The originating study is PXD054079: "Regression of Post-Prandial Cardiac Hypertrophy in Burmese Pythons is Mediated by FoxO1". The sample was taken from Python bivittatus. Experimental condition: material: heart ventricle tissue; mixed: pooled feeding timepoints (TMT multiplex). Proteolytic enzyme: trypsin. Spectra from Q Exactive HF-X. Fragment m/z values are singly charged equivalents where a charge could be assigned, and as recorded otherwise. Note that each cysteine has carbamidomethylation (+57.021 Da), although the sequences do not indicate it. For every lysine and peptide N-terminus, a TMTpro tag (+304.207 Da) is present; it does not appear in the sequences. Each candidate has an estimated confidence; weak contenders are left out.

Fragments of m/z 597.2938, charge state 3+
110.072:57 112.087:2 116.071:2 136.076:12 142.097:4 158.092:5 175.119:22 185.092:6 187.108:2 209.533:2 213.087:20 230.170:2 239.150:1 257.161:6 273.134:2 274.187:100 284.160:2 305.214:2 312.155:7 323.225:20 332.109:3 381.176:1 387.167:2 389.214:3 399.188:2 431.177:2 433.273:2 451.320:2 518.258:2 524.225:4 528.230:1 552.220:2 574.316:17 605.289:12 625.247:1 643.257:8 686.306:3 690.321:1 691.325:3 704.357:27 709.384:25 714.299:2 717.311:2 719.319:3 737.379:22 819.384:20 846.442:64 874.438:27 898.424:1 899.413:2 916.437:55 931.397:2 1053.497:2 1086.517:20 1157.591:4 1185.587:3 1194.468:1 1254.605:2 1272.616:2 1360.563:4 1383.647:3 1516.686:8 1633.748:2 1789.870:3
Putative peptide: Q[Ammonia-loss]ASYHPDVSEDVR
Posterior probability: 35%
Measured neutral mass: 1788.860 Da
Peak identities:
110.072 57 immonium H
112.087 2 immonium R-NH3
116.071 2 unknown
136.076 12 immonium Y
142.097 4 unknown
158.092 5 y1-NH3
175.119 22 y1
185.092 6 int(PD-CO)
187.108 2 int(VS)
209.533 2 unknown
213.087 20 int(PD)
230.170 2 unknown
239.150 1 unknown
257.161 6 y2-NH3
273.134 2 unknown
274.187 100 y2
284.160 2 unknown
305.214 2 intact tag
312.155 7 int(PDV)
323.225 20 unknown
332.109 3 int(SED)
381.176 1 unknown
387.167 2 unknown
389.214 3 y3
399.188 2 int(PDVS)
431.177 2 int(DVSE)
433.273 2 unknown
451.320 2 unknown
518.258 2 y4
524.225 4 unknown
528.230 1 int(PDVSE)
552.220 2 unknown
574.316 17 b3
605.289 12 y5
625.247 1 unknown
643.257 8 int(PDVSED)
686.306 3 unknown
690.321 1 unknown
691.325 3 unknown
704.357 27 y6
709.384 25 a4
714.299 2 unknown
717.311 2 unknown
719.319 3 unknown
737.379 22 b4
819.384 20 y7
846.442 64 a5
874.438 27 b5
898.424 1 y8-H2O
899.413 2 y8-NH3
916.437 55 y8
931.397 2 unknown
1053.497 2 y9
1086.517 20 b7
1157.591 4 a8
1185.587 3 b8
1194.468 1 unknown
1254.605 2 b9-H2O
1272.616 2 b9
1360.563 4 unknown
1383.647 3 b10-H2O
1516.686 8 b11
1633.748 2 unknown
1789.870 3 precursor